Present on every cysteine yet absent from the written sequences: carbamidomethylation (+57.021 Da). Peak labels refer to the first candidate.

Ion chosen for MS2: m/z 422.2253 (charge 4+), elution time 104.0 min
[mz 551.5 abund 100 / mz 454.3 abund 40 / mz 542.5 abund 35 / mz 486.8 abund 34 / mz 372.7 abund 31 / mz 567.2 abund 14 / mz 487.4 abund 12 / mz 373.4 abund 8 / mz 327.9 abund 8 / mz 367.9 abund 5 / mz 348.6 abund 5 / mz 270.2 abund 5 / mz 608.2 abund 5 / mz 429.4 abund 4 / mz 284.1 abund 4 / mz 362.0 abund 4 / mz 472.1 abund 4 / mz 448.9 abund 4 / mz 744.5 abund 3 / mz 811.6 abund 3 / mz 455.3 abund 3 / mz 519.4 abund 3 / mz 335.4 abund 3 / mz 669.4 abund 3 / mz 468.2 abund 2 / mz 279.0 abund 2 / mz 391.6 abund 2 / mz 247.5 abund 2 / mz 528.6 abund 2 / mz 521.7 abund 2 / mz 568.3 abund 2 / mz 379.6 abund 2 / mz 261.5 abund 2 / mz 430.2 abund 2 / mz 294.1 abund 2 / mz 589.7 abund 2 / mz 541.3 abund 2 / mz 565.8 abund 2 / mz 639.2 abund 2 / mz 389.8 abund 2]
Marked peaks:
* 551.5 = y9++
* 454.3 = b4-H2O
* 542.5 = y9-H2O++
* 486.8 = y8++
* 372.7 = y6++
* 567.2 = b5-H2O
* 373.4 = b3
* 608.2 = y10++
* 429.4 = y7++
* 744.5 = y6
* 519.4 = y4
* 568.3 = b5-H2O isotope
Sequences that fit: {"EKDVLEDIPKWEGK": 0.99}
Calculated mass: 1684.8672 Da | Mass error: +2.9 ppm | Share of listed intensity explained: 75% | Backbone bonds with an ion: 7 of 13 | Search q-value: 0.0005 | Source protein: Microtubule-associated protein (MAP2, F1MEW3) | Residues: 459-472 | Protein's organism: Bos taurus | Precursor neutral mass: 1684.872 Da | Residues the ladder does not order: E1-D3, P9-K10, W11-K14

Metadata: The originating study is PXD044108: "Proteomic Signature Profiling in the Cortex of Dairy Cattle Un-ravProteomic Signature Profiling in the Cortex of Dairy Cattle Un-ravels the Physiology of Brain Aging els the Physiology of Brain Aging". The biological material was derived from Bos taurus. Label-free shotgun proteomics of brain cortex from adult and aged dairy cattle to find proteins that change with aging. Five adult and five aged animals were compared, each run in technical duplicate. Proteins were subjected to digestion with trypsin. Peptides were fragmented with CID and the spectra were recorded on LTQ Orbitrap. Fragment m/z values are accurate only to about 0.5.